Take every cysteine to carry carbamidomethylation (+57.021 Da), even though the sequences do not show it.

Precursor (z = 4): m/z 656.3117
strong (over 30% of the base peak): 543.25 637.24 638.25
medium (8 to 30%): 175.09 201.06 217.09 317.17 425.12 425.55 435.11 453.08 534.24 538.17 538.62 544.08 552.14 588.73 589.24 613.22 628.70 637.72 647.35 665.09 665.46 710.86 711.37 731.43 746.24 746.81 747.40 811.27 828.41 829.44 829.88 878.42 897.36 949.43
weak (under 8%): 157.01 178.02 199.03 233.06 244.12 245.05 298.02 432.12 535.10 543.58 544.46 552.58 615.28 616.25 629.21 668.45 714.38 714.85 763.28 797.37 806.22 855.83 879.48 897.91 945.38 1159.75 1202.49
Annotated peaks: 157.01 is y1-H2O | 175.09 is y1 | 217.09 is a2 | 245.05 is b2 | 298.02 is b3-H2O | 317.17 is y3 | 425.55 is y11+++ | 435.11 is b4-H2O | 453.08 is b4 | 534.24 is b5-H2O | 538.17 is y9++ | 543.25 is y5 | 552.14 is b5 | 588.73 is y10++ | 637.24 is y11++ | 647.35 is b6-H2O or y17-H2O+++ | 665.46 is b6 | 710.86 is y12++ | 714.85 is b13-H2O++ | 746.24 is y13++ | 797.37 is y7-NH3 | 828.41 is b7 | 897.36 is b8-H2O | 897.91 is y16++ | 1202.49 is b11
Best hit: EDAHVLYSSEAFPTNFRDPEAAR (confidence 99%)
Modified residues: none | Formula: C115H168N32O39 | Calculated mass: 2621.2146 Da | Mass error: +1.2 ppm | Cleavages seen: 13 of 22 | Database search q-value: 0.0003 | Neutral mass: 2621.218 Da | Order taken from the database: E1-D2, A3-H4, S8-E10, N15-D18, P19-E20

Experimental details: Digested with trypsin. The spectra were recorded with HCD fragmentation. Fragment masses are of low resolution, good to about 0.5 m/z.